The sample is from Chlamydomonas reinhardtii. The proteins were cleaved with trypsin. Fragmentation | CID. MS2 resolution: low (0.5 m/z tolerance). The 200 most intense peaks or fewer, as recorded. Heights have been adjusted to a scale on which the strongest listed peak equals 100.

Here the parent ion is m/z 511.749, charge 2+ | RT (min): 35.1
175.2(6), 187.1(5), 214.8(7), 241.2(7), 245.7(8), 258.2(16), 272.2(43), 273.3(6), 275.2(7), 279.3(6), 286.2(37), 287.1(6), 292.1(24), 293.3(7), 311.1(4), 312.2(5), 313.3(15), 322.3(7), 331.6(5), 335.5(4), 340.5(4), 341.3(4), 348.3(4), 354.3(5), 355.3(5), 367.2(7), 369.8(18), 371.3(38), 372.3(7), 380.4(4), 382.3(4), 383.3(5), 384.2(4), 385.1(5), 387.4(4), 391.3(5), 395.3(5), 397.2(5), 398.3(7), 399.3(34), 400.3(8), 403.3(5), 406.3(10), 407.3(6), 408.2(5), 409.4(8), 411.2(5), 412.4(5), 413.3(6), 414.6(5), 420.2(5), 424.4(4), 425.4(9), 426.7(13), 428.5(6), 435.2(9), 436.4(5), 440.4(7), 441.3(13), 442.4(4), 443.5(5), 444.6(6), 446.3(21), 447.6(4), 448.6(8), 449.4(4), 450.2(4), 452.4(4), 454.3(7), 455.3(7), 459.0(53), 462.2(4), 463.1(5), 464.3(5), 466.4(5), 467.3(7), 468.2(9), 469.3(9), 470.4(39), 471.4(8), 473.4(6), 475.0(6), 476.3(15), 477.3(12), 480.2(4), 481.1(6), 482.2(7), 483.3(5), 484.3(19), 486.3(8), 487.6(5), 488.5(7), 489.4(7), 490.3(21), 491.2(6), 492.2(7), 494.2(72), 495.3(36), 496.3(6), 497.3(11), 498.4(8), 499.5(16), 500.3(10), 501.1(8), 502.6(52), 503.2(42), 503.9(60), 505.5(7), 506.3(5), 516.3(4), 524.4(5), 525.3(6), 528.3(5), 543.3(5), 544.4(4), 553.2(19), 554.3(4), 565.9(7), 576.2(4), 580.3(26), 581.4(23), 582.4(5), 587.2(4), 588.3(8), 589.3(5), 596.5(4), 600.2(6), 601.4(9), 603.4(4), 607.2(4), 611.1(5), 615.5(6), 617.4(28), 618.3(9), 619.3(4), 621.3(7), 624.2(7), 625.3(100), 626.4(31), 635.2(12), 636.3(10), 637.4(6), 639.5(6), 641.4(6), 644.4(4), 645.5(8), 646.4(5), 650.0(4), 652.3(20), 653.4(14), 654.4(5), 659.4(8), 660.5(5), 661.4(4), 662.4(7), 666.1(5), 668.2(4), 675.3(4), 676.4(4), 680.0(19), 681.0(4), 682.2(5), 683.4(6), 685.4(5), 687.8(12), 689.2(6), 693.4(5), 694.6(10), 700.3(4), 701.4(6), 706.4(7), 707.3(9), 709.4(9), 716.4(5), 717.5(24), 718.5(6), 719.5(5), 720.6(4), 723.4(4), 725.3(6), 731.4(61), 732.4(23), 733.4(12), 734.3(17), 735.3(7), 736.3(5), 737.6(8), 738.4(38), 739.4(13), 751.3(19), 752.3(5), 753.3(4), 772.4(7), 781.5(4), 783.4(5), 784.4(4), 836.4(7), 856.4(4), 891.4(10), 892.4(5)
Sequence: MC[Carbamidomethyl]NFVVPR
How sure: near certain, 99%
Mods: carbamidomethylation on C2
Monoisotopic mass: 1021.4837 Da
Explained intensity: 23%
Bond coverage: 7 of 7
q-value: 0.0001
Protein's organism: Chlamydomonas reinhardtii
Measured neutral mass: 1021.483 Da
Explained peaks:
175.2 y1
272.2 y2
292.1 b2
371.3 y3
372.3 y3+i
406.3 b3
446.3 y7^2
470.4 y4
471.4 y4+i
502.6 prec-H2O^2
553.2 b4
554.3 b4+i
617.4 y5
618.3 y5+i
635.2 b5-NH3
652.3 b5
731.4 y6
732.4 y6+i
734.3 b6-NH3
735.3 b6-NH3+i
751.3 b6
752.3 b6+i
891.4 y7
892.4 y7+i